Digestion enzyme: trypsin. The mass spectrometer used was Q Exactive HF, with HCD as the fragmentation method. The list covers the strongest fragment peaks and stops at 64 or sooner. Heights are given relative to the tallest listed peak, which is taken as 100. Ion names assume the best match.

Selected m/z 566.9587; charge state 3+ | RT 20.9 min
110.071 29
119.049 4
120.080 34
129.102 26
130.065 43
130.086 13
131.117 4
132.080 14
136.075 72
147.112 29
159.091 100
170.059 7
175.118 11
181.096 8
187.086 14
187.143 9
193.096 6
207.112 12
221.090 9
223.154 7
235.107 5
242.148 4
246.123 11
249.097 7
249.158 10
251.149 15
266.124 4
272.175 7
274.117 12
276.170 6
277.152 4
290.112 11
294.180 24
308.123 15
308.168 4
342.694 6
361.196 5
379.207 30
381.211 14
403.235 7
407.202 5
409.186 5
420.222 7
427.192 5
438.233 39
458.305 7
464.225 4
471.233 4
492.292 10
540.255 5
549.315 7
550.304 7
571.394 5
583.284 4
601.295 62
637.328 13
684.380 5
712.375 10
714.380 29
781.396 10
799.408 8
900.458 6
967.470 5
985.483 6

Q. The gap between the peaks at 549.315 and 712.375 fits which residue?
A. Gap 163.060: tyrosine (Y), residue mass 163.063.

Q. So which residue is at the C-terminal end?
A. Lysine (K).

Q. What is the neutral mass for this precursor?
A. By the relation M = (m/z − 1.00728) × 3, M is 1697.854 Da.

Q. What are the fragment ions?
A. 147.112 -> y1 +K, 294.180 -> y2 +F, 381.211 -> y3 +S, 438.233 -> y4 +G, 601.295 -> y5 +Y, 714.380 -> y6 +L, 900.458 -> y7 +W, 242.148 -> b2 +IQ, 379.207 -> b3 +H, 492.292 -> b4 +L, 549.315 -> b5 +G, 712.375 -> b6 +Y, 799.408 -> b7 +S, 985.483 -> b8 +W, 129.102 -> y1-H2O, 130.086 -> y1-NH3, 276.170 -> y2-H2O, 277.152 -> y2-NH3, 420.222 -> y4-H2O, 583.284 -> y5-H2O, 361.196 -> b3-H2O, 781.396 -> b7-H2O, 967.470 -> b8-H2O, 684.380 -> a6, 193.096 -> internal GY-CO, 207.112 -> internal SF-CO, 221.090 -> internal GY, 223.154 -> internal HL-CO, 235.107 -> internal SF, 246.123 -> internal SW-CO, 251.149 -> internal HL, 266.124 -> internal QH, 274.117 -> internal SW, 290.112 -> internal GYS-H2O, 308.123 -> internal GYS, 308.168 -> internal HLG, 471.233 -> internal HLGY, 110.071 -> immonium H, 120.080 -> immonium F, 136.075 -> immonium Y, 159.091 -> immonium W

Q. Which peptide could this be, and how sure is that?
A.
#1 IQHLGYSWLYGSFK (prob. 99%)

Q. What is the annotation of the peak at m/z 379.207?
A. That's b3 at m/z 379.207, in other words the first 3 residues (IQH), charge 1+.

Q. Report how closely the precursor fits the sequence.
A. Referenced to the computed m/z of 566.9595, the error is -1.4 ppm.